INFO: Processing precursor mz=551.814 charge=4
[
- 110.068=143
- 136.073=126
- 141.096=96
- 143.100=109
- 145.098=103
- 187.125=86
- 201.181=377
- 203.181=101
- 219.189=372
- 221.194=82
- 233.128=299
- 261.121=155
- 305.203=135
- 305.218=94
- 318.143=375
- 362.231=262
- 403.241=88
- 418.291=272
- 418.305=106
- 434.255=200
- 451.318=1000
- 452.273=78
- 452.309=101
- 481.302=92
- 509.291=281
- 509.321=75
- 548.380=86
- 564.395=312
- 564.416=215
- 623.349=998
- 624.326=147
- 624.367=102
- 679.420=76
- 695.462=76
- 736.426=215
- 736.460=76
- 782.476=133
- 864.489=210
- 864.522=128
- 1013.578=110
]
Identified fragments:
451.318	y1+ +K[iTRAQ8plex]
564.395	y2+ +L
782.476	y4+ +SM
362.231	b1+ +[iTRAQ8plex]-G
623.349	b3+ +FN
736.426	b4+ +I
864.489	b5+ +Q
481.302	a2+
233.128	internal-PY-CO
261.121	internal-PY
318.143	internal-PYG
136.073	immonium Y
Assignment: [iTRAQ8plex]-GFNIQPYGIQSMLK[iTRAQ8plex] (prob. 99%)
PTMs: an iTRAQ 8-plex tag on the N-terminus and an iTRAQ 8-plex tag on K14
Elemental formula: C87[13C]14H162N24[15N]2O26S
Monoisotopic mass: 2203.2285 Da
Share of listed intensity explained: 52%
Cleavages seen: 7 of 13
Residues whose order the peaks leave open: F2-N3, P6-Q10, S11-M12

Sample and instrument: Sample source (organism): Arachis hypogaea. Conditions of this sample: run type: fraction series; material: shell; extract: high-pH reversed-phase peptide fraction; itraq channels: mixed treatment conditions. The proteins underwent trypsin digestion. Which instrument? TripleTOF 5600.